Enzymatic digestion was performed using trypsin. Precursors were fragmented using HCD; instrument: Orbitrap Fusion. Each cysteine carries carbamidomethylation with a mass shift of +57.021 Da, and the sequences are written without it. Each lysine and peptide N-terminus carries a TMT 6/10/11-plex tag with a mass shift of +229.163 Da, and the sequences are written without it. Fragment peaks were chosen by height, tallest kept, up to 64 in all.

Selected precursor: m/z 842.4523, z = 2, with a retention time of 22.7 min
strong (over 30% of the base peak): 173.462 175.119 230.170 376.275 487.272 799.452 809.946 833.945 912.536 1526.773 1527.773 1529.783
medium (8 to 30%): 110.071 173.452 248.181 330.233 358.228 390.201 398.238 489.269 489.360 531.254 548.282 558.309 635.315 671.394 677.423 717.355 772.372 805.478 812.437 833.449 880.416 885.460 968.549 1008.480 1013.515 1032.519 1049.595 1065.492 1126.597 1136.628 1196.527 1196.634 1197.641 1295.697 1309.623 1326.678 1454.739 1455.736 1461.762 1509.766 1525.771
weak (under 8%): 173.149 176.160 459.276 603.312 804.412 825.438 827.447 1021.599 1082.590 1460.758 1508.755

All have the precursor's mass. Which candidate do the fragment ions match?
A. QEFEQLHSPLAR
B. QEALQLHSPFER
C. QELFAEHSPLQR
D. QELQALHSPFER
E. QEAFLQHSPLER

It is B, QEALQLHSPFER. b and y ions matched to peaks: 6 for A, 17 for B, 6 for C, 14 for D and 8 for E.

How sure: 0.99
Ion assignments: [(230.17, "whole tag"), (833.95, "prec-NH3 2+"), (799.45, "b5"), (912.54, "b6"), (487.27, "b2"), (175.12, "y1"), (1326.68, "y11"), (1197.64, "y10"), (833.45, "prec-H2O 2+"), (635.32, "y5"), (671.39, "b4"), (358.23, "b1"), (548.28, "y4"), (772.37, "y6"), (558.31, "b3"), (885.46, "y7"), (1049.60, "b7"), (1136.63, "b8"), (1013.52, "y8"), (1126.60, "y9"), (110.07, "immonium H"), (330.23, "a1"), (531.25, "y4-NH3"), (459.28, "a2"), (1021.60, "a7")]